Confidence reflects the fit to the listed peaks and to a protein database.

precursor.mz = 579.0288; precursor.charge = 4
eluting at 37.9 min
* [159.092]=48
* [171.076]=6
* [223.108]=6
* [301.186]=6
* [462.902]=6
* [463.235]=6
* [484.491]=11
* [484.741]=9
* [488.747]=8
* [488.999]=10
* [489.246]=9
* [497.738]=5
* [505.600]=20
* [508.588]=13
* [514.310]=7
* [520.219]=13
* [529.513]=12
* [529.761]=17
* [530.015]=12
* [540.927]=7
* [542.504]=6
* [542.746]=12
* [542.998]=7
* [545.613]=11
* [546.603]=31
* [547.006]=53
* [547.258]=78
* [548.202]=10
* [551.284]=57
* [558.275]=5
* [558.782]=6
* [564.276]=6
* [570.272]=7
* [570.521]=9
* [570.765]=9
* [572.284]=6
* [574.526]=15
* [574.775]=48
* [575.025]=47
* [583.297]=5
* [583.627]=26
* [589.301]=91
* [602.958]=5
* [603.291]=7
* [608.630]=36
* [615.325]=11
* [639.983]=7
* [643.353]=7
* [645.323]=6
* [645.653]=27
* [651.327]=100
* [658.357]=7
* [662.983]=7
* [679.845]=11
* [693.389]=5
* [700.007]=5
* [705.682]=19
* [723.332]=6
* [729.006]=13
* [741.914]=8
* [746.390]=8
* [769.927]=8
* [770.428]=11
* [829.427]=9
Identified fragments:
y16^3+: 651.327
y15^3+: 589.301
y14^3+: 551.284
precursor-NH3^4+: 574.775
imm W: 159.092
precursor-NH3^4+ isotope: 575.025
y13^3+: 505.600
y17^3+: 705.682
y17^4+ isotope: 529.761
precursor-H2O^4+: 574.526
y17^4+ 2nd isotope: 530.015
y17^4+: 529.513
y12^2+: 679.845
y11^2+: 615.325
y16^4+ isotope: 488.999
y16^4+ 2nd isotope: 489.246
y16^4+: 488.747
y5: 514.310
y6: 643.353
y3: 301.186
y10^2+: 558.782
a2: 171.076
Assignment: (pyro)-QSYWNHRELMRGEEGRPGK
Confidence: 99%
Monoisotopic mass: 2312.0869 Da
Precursor mass error: -0.3 ppm
Matched intensity: 52%
Backbone bonds with an ion: 11 of 18
From protein: Chromodomain-helicase-DNA-binding protein 4 (CHD4, Q14839)
Protein positions: 669-687
Protein's organism: Homo sapiens
Observed mass: 2312.086 Da
Order taken from the database: Q1-S2, M10-E13, G15-R16, P17-K19

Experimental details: Species of origin: Homo sapiens. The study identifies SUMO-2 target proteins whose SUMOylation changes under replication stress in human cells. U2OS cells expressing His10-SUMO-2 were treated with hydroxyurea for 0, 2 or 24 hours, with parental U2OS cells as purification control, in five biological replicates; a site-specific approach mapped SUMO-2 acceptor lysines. His10-SUMO-2 conjugates purified in one step under denaturing conditions, digested, and analysed by label-free LC-MS/MS on a Q Exactive. Recorded for this sample: strain: U2OS; treatment: untreated; time: 0 h; extract: His10-SUMO-2 conjugate purification (denaturing). Proteins were digested with trypsin. Peptide fragmentation: HCD.